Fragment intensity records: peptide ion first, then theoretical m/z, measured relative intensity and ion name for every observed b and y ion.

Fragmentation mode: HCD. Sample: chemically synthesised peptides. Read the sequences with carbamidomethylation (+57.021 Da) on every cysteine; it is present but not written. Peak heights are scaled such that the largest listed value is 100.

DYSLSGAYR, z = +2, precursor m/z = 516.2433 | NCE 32
175.119, 15 (y1)
277.140, 1 (y5^2)
279.098, 33 (b2)
338.182, 6 (y2)
366.130, 18 (b3)
409.219, 3 (y3)
466.241, 34 (y4)
479.214, 1 (b4)
553.273, 80 (y5)
566.246, 1 (b5)
623.267, 1 (b6)
666.357, 37 (y6)
753.389, 100 (y7)
916.452, 1 (y8)

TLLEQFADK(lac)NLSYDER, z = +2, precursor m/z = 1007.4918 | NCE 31
175.119, 52 (y1)
215.139, 96 (b2)
304.162, 45 (y2)
328.223, 16 (b3)
419.188, 35 (y3)
457.266, 22 (b4)
582.252, 27 (y4)
585.324, 14 (b5)
641.799, 3 (y10^2)
669.284, 48 (y5)
732.393, 5 (b6)
779.363, 2 (y12^2)
782.368, 100 (y6)
798.401, 9 (b13^2)
803.430, 8 (b7)
843.884, 2 (y13^2)
896.411, 52 (y7)
900.426, 22 (y14^2)
918.457, 3 (b8)
1096.527, 35 (y8)
1211.554, 26 (y9)
1232.616, 2 (b10)
1282.591, 77 (y10)
1345.700, 4 (b11)
1429.659, 38 (y11)
1557.718, 19 (y12)
1595.795, 1 (b13)
1686.761, 7 (y13)
1710.822, 5 (b14)
1799.845, 2 (y14)

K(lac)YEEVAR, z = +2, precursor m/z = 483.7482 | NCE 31
175.119, 17 (y1)
246.156, 14 (y2)
302.158, 1 (y5^2)
345.224, 15 (y3)
364.187, 15 (b2)
383.690, 1 (y6^2)
474.267, 29 (y4)
493.229, 10 (b3)
603.310, 100 (y5)
622.272, 2 (b4)
721.340, 1 (b5)
766.373, 67 (y6)
792.377, 1 (b6)

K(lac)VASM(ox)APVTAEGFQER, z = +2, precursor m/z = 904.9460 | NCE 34
175.119, 19 (y1)
300.192, 25 (b2)
371.229, 20 (b3)
636.310, 13 (y5)
676.333, 5 (b6)
765.353, 8 (y6)
836.390, 10 (y7)
937.437, 18 (y8)
1133.559, 100 (y10)
1204.596, 30 (y11)
1438.663, 7 (y13)
1509.700, 15 (y14)

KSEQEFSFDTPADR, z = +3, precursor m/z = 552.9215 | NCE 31
173.092, 1 (b3^2)
175.119, 22 (y1)
181.095, 1 (y3^2)
216.134, 1 (b2)
229.622, 11 (y4^2)
290.146, 1 (y2)
301.643, 2 (b5^2)
337.659, 1 (y6^2)
345.177, 2 (b3)
361.183, 6 (y3)
411.193, 1 (y7^2)
418.693, 4 (b7^2)
458.236, 100 (y4)
528.243, 6 (y9^2)
559.283, 7 (y5)
602.278, 6 (b5)
674.310, 21 (y6)
749.346, 4 (b6)
821.379, 3 (y7)
836.378, 3 (b7)
908.411, 5 (y8)
1098.474, 3 (b9)

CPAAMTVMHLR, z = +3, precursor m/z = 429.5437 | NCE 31
175.119, 38 (y1)
213.135, 23 (y3^2)
258.091, 5 (b2)
278.655, 18 (y4^2)
288.203, 25 (y2)
328.189, 8 (y5^2)
329.128, 21 (b3)
378.713, 15 (y6^2)
400.165, 23 (b4)
425.262, 73 (y3)
444.233, 22 (y7^2)
479.752, 20 (y8^2)
515.270, 17 (y9^2)
531.205, 7 (b5)
556.302, 100 (y4)
563.797, 13 (y10^2)
632.253, 10 (b6)
655.371, 28 (y5)
731.321, 2 (b7)
756.419, 45 (y6)
862.362, 1 (b8)
887.459, 10 (y7)
958.496, 12 (y8)
1029.533, 6 (y9)

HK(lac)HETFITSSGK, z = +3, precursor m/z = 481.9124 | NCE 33
147.113, 41 (y1)
204.134, 23 (y2)
238.124, 27 (b3^2)
291.166, 47 (y3)
302.646, 50 (b4^2)
338.182, 55 (b2)
353.169, 77 (b5^2)
378.198, 26 (y4)
475.241, 21 (b3)
479.246, 100 (y5)
592.330, 39 (y6)
705.331, 20 (b5)
852.400, 23 (b6)

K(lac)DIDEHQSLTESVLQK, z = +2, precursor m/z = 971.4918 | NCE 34
147.113, 95 (y1)
275.171, 47 (y2)
316.150, 32 (b2)
388.255, 100 (y3)
429.234, 37 (b3)
487.324, 81 (y4)
1455.660, 91 (b12)

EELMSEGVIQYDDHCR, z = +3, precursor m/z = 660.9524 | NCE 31
175.119, 100 (y1)
259.092, 85 (b2)
294.121, 3 (y4^2)
335.150, 22 (y2)
372.177, 24 (b3)
433.167, 6 (y6^2)
472.209, 46 (y3)
503.217, 5 (b4)
553.738, 19 (y8^2)
587.235, 35 (y4)
590.249, 11 (b5)
603.272, 4 (y9^2)
631.783, 65 (y10^2)
696.304, 13 (y11^2)
702.262, 25 (y5)
739.820, 32 (y12^2)
805.340, 15 (y13^2)
861.882, 12 (y14^2)
865.326, 69 (y6)
993.384, 61 (y7)
1106.468, 81 (y8)
1262.558, 10 (y10)
1478.633, 12 (y12)

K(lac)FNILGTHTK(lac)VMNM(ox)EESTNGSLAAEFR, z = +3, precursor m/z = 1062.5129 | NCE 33
175.119, 39 (y1)
322.187, 61 (y2)
348.192, 67 (b2)
451.230, 25 (y3)
462.235, 97 (b3)
522.267, 36 (y4)
575.319, 39 (b4)
593.304, 47 (y5)
642.851, 15 (b10^2)
688.403, 7 (b5)
692.385, 9 (b11^2)
706.388, 29 (y6)
793.420, 23 (y7)
850.442, 72 (y8)
964.485, 79 (y9)
983.531, 10 (b8)
1065.532, 67 (y10)
1084.579, 8 (b9)
1152.564, 100 (y11)
1249.568, 7 (y22^2)
1281.607, 57 (y12)
1284.695, 20 (b10)
1383.763, 41 (b11)
1410.650, 33 (y13)
1514.804, 13 (b12)
1628.846, 9 (b13)

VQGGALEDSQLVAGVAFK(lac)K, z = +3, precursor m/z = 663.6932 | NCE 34
147.113, 19 (y1)
228.134, 37 (b2)
285.156, 5 (b3)
342.177, 1 (b4)
347.229, 44 (y2)
413.214, 11 (b5)
494.297, 33 (y3)
526.298, 23 (b6)
565.334, 40 (y4)
655.341, 18 (b7)
664.403, 11 (y5)
721.424, 74 (y6)
770.368, 19 (b8)
792.461, 100 (y7)
857.400, 7 (b9)
891.530, 39 (y8)
985.458, 39 (b10)
1004.614, 15 (y9)
1098.543, 19 (b11)

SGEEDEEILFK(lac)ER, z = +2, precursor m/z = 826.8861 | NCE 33
145.061, 17 (b2)
175.119, 34 (y1)
274.103, 26 (b3)
304.162, 17 (y2)
403.146, 11 (b4)
504.278, 37 (y3)
518.173, 9 (b5)
647.216, 5 (b6)
651.346, 76 (y4)
764.430, 100 (y5)
776.258, 8 (b7)
877.514, 64 (y6)
889.342, 5 (b8)
1002.426, 2 (b9)
1006.557, 53 (y7)
1135.599, 38 (y8)
1250.626, 51 (y9)
1379.669, 24 (y10)

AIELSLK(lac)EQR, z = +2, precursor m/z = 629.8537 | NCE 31
175.119, 58 (y1)
185.128, 96 (b2)
303.178, 15 (y2)
314.171, 57 (b3)
427.255, 8 (b4)
432.220, 24 (y3)
473.272, 5 (y7^2)
478.769, 8 (b8^2)
537.793, 1 (y8^2)
632.336, 36 (y4)
745.420, 32 (y5)
832.452, 100 (y6)
945.536, 60 (y7)
956.530, 16 (b8)
1074.579, 62 (y8)